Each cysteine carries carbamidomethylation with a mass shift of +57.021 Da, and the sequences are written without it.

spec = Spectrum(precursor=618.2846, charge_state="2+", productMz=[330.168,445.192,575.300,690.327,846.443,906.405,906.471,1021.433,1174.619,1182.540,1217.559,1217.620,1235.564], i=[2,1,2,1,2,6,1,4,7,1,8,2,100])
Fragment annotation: 330.17 = b_2 | 445.19 = b_3 | 575.30 = y_5 | 690.33 = y_6 | 906.41 = y_8 | 1021.43 = y_9 | 1235.56 = p
Call: K[hydroxyisobutyryl]DDTDDEIAK (40%); or other (60%)

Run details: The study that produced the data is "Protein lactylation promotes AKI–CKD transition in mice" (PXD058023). Sample: Mus musculus. Experimental condition: material: kidney. Protein digestion was performed with trypsin. Measurements were performed with timsTOF Pro as the instrument. Fragments with a clear isotope pattern were recalculated as singly charged ions.